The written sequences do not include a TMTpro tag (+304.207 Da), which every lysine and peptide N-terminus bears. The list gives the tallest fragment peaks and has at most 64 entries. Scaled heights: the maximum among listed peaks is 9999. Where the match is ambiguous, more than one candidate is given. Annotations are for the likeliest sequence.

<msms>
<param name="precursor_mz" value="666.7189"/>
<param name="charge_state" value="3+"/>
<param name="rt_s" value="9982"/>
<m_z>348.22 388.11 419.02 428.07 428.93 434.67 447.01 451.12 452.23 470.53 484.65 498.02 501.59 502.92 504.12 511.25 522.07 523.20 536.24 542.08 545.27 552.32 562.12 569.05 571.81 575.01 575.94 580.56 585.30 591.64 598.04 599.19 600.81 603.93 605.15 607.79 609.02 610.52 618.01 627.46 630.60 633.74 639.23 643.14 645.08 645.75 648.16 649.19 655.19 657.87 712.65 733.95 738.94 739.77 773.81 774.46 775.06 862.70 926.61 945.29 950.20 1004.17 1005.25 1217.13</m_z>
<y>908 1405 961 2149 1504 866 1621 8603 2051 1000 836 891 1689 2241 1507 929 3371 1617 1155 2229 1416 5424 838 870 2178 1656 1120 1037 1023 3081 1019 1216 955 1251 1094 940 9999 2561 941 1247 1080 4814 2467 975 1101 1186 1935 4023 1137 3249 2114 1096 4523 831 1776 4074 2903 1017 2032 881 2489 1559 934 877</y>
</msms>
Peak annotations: [(348.22, "a1"), (451.12, "y1"), (452.23, "y1+i"), (498.02, "y6^2"), (502.92, "b7^2"), (522.07, "y2"), (552.32, "b8^2"), (609.02, "b9^2"), (738.94, "b11^2"), (774.46, "b12^2")]
Interpretation: AAEIEADVILM[+15.9949]AK
Estimated confidence: strong, 90%
PTMs: oxidation on M11 | Molecular formula: C76[13C]14H154N16[15N]4O27S | Calculated monoisotopic mass: 1997.1364 Da | Mass error: -0.8 ppm | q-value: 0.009 | Measured neutral mass: 1997.135 Da

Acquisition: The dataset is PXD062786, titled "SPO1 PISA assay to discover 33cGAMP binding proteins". The sample analysed here came from Bacillus phage SPO1. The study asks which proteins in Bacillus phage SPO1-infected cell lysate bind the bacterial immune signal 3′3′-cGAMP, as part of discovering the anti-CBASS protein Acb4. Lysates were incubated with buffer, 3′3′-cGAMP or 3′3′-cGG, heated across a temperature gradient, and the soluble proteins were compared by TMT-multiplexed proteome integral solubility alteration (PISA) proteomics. Conditions of this sample: material: phage-infected cell lysate; extract: soluble protein after heat treatment (PISA); multiplexed conditions: buffer control, 3′3′-cGAMP 200 µM, 3′3′-cGG 200 µM; heat gradient 48–58 °C. The proteins had been digested by trypsin. Fragmentation: CID; instrument: Orbitrap Eclipse. Fragment tolerance: 0.5 m/z.